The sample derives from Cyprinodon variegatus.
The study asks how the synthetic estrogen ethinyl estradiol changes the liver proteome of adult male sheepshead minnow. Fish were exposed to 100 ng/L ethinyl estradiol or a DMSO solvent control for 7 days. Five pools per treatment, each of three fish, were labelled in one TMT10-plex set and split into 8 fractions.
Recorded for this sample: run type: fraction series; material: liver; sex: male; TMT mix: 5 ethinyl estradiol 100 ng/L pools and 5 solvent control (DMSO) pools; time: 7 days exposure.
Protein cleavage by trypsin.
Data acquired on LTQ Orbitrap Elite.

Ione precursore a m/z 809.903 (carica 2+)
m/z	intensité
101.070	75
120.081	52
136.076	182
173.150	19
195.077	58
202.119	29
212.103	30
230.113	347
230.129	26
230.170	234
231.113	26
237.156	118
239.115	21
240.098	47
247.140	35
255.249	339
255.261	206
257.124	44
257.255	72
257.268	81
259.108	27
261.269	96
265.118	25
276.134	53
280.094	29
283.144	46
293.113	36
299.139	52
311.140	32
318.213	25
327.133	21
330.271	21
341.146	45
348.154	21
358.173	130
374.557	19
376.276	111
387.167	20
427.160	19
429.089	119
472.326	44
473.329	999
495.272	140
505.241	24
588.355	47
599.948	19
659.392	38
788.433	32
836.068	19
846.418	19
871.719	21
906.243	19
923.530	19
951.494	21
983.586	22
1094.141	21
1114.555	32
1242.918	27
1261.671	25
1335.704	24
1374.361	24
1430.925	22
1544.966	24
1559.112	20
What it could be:
  TQQFYYEADPK[+229.1629] (prob. 99%)
Molecular formula: C72[13C]4H108N15[15N]O23 | Bond coverage: 9 of 10 | Protein: Alpha-1,4 glucan phosphorylase (A0A3Q2CIL7) | Position in protein: 116-126 | Neutral mass: 1617.791 Da | Order not shown by the fragments: T1-Q2
Ions assigned:
y2 473.33
b2 230.11
tag ion 230.17
imm(Y) 136.08
b3 358.17
y1 376.28
imm(Q) 101.07
internal QF 276.13
imm(F) 120.08
internal YY-CO 299.14
y3 588.36
internal FY-CO 283.14
b3-NH3 341.15
internal QQ 257.12
y4 659.39
internal YE 293.11
y5 788.43
internal FY 311.14
y7 1114.56
b2-H2O 212.10
a2 202.12
internal YE-CO 265.12
b4 505.24
y6 951.49
internal YY 327.13